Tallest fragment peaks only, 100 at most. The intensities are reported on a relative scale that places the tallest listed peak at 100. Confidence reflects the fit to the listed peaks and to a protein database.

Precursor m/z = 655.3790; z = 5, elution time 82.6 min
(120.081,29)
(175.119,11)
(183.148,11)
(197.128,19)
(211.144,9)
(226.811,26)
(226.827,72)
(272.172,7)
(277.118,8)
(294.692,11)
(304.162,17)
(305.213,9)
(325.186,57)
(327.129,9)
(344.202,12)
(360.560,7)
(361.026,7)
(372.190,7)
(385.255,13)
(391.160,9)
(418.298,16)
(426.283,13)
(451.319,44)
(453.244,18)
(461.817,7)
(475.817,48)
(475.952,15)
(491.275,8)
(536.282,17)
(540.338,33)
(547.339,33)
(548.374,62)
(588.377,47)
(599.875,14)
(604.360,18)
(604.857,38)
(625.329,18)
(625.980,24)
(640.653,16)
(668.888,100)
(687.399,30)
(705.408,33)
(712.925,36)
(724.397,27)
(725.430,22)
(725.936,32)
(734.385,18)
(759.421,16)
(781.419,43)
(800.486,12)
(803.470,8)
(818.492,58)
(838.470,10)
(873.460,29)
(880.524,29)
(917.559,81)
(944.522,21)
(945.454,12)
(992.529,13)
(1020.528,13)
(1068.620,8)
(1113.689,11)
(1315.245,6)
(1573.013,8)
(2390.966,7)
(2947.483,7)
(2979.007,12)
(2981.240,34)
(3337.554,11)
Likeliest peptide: (tmtpro)-NK(tmtpro)VEEQLVGENPEGLVDLIHK(tmtpro)
Assignment confidence: 99%
Modified residues: a TMTpro tag on the N-terminus, a TMTpro tag on K2 and a TMTpro tag on K21; Calculated mass: 3271.8598 Da; Intensity explained: 29%; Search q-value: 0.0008; Neutral mass: 3271.859 Da; Stretches of unproven order: N1-K2, V8-G9, E10-N11, P12-E13, G14-I19
Assigned peaks: {"451.319": "y1", "588.377": "y2", "294.692": "y2(2+)", "599.875": "y8(2+)", "712.925": "y10(2+)", "426.283": "b2(2+)", "475.817": "b3(2+)", "540.338": "b4(2+)", "604.857": "b5(2+)", "668.888": "b6(2+)", "725.430": "b7(2+)", "803.470": "b9(2+)", "305.213": "tag ion", "725.936": "b7(2+) M+1"}

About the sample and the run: Digestion of the proteins employed trypsin. These spectra were measured on Orbitrap Fusion Lumos.